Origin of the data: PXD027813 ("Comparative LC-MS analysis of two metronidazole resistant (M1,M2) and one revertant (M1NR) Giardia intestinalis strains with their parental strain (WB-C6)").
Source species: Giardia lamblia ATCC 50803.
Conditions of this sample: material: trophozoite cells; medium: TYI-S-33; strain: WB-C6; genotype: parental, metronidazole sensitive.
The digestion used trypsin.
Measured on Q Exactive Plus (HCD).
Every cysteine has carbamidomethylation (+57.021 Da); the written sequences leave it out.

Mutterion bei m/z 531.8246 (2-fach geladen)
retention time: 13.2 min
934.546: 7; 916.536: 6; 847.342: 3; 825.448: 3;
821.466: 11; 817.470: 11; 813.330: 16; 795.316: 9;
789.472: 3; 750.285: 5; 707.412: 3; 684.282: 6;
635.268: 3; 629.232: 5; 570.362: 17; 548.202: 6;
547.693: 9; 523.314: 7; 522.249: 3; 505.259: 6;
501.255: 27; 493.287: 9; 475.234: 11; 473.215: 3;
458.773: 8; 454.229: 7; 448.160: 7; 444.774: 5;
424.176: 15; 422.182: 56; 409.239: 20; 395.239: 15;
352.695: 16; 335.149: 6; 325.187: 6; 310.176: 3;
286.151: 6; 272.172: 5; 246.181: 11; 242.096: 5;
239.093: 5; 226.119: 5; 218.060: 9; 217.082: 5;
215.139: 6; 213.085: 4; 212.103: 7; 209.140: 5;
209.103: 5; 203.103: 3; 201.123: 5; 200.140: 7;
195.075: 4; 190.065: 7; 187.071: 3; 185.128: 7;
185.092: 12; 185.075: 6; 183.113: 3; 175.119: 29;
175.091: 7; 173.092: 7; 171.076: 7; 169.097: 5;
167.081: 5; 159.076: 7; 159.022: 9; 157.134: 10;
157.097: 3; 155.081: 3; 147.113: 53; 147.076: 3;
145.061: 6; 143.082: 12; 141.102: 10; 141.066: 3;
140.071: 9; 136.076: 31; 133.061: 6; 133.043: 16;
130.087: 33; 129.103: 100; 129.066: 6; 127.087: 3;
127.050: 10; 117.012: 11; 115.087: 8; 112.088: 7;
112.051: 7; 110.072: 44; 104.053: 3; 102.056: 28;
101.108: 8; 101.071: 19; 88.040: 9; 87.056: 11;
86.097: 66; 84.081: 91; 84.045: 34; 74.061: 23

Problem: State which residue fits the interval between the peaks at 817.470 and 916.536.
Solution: Peak-to-peak difference 99.066; matches valine (V), residue mass 99.068.

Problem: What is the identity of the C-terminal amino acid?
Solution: Lysine (K).

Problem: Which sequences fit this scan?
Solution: KLNHPNIVK 0.99

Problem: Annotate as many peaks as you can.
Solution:
| m/z | ion |
|---|---|
| 84.081 | imm K-NH3 |
| 86.097 | imm L/I |
| 87.056 | imm N |
| 101.108 | a1 |
| 110.072 | imm H |
| 129.103 | y1-H2O |
| 130.087 | y1-NH3 |
| 147.113 | y1 |
| 246.181 | y2 |
| 325.187 | int. PNI |
| 352.695 | b6(2+) |
| 409.239 | b7(2+) |
| 458.773 | b8(2+) |
| 493.287 | b4 |
| 523.314 | precursor-NH3(2+) |
| 570.362 | y5 |
| 707.412 | y6 |
| 789.472 | a7 |
| 817.470 | b7 |
| 821.466 | y7 |
| 916.536 | b8 |
| 934.546 | y8 |

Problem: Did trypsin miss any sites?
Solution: 1 in total, after K1.

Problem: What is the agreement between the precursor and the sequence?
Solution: The error is +0.1 ppm relative to the theoretical m/z of 531.8246.

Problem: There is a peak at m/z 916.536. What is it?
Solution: m/z 916.536, ion b8, the first 8 residues (KLNHPNIV), charge 1+.

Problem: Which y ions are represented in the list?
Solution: y1, y2, y5, y6, y7 and y8.